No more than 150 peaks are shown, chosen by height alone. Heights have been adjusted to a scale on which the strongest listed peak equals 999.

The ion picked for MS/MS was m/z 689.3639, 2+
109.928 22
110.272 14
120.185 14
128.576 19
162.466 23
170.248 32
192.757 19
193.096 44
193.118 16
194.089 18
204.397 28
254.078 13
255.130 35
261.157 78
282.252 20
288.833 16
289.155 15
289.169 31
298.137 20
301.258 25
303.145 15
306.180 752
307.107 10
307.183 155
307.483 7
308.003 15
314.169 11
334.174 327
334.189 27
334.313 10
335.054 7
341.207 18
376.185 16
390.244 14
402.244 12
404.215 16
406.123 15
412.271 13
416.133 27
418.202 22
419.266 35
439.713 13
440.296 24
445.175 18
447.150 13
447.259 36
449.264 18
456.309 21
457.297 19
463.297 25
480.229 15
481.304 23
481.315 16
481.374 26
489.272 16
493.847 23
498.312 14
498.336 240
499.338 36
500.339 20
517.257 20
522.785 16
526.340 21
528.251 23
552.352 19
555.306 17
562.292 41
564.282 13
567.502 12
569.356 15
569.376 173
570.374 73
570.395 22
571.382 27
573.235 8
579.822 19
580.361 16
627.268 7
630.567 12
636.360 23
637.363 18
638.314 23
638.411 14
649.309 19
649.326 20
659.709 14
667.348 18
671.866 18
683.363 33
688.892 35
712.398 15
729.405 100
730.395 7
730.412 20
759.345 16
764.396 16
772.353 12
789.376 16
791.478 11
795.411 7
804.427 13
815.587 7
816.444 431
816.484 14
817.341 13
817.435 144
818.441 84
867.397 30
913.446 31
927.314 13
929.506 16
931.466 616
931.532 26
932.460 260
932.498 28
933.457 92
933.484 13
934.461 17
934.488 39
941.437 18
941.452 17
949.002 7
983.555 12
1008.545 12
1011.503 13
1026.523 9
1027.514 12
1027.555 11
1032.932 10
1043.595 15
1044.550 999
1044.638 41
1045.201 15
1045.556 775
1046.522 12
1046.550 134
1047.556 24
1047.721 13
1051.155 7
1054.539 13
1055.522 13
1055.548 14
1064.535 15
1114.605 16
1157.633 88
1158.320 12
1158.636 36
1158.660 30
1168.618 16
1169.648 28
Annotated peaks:
- y4, 498.336
- y5, 569.376
- y6, 729.405
- y7, 816.444
- y8, 931.466
- y9, 1044.550
- y9(2+), 522.785
- y10, 1157.633
- b2, 334.174
- b3, 447.259
- b4, 562.292
- b5, 649.326
- y4-NH3, 481.315
- y5-NH3, 552.352
- y8-H2O, 913.446
- y9-H2O, 1026.523
- y9-NH3, 1027.514
- a1, 193.096
- a2, 306.180
- a3, 419.266
- a2 M+1, 307.183
- y4 M+1, 499.338
- y4 M+2, 500.339
- y5 M+1, 570.374
- y5 M+2, 571.382
- y6 M+1, 730.412
- y9 M+1, 1045.556
- y9 M+2, 1046.550
- y9 M+3, 1047.556
- y10 M+1, 1158.636
Proposed sequence: [Carbamidomethyl]-YLLDSC[Carbamidomethyl]APLLR
Match confidence: 85%
Elemental formula: C61H100N16O18S
Precursor mass error: +0.7 ppm
Matched intensity: 67%
Precursor neutral mass: 1376.713 Da
Order not shown by the fragments: P8-R11

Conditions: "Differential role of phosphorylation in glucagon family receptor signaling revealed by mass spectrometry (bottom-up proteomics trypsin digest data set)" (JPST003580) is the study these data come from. The sample originates from Homo sapiens. Experimental condition: strain: FreeStyle 293-F; material: cells; treatment: biotinylated GCGR agonist; dose: 1 µM; time: 10 min. The proteins were cleaved with trypsin.